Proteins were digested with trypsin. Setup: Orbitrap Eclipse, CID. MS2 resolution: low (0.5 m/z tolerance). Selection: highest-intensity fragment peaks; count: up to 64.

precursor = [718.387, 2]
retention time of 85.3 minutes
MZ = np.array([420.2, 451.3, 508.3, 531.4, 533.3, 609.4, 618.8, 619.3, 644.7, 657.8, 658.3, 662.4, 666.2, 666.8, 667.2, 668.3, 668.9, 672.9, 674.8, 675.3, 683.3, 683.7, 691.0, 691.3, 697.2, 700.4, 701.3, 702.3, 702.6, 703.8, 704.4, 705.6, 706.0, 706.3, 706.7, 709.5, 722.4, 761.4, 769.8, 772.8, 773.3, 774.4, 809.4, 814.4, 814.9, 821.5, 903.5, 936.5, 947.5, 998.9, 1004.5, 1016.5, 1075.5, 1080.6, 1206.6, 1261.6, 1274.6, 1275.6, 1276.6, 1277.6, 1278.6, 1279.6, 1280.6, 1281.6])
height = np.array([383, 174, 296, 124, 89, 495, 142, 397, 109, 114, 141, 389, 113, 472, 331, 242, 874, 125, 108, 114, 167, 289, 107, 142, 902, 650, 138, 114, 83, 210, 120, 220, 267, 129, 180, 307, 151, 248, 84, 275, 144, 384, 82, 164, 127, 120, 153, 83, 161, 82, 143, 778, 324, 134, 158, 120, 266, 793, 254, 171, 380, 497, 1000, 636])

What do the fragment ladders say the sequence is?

For precursor m/z 718.387 and charge 2+: neutral mass 1434.759 Da.

Here is the y series, read from the C-terminus and starting from water plus a proton (19.018):
y? 675.3: +656.3 = an open gap
y? 774.4: +99.1 = V
y? 903.5: +129.1 = E
y? 1016.5: +113.0 = L/I
Difference between MH+ and the last y ion: 419.3 = D with the terminal +304.21

b series | from N-terminus | start H+ (1.007):
b1 420.2: +419.2 = D with the terminal +304.21
b2 533.3: +113.1 = L/I
b3 662.4: +129.1 = E
b4 761.4: +99.0 = V
b5 947.5: +186.1 = W
b6 1004.5: +57.0 = G
b7 1075.5: +71.0 = A
b8 1261.6: +186.1 = W
Last b ion to whole peptide (MH+, less water): 156.2 = R

The assignment is (+304.21)-DIEVWGAWR, and calculation gives its mass as 1434.758 Da. These steps cannot tell L from I.

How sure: 0.99
Peak identities:
| m/z | ion |
|---|---|
| 675.3 | y5+ |
| 774.4 | y6+ |
| 903.5 | y7+ |
| 1016.5 | y8+ |
| 420.2 | b1+ |
| 533.3 | b2+ |
| 662.4 | b3+ |
| 761.4 | b4+ |
| 947.5 | b5+ |
| 1004.5 | b6+ |
| 1075.5 | b7+ |
| 1261.6 | b8+ |
| 658.3 | y5-NH3+ |
| 709.5 | precursor-H2O++ |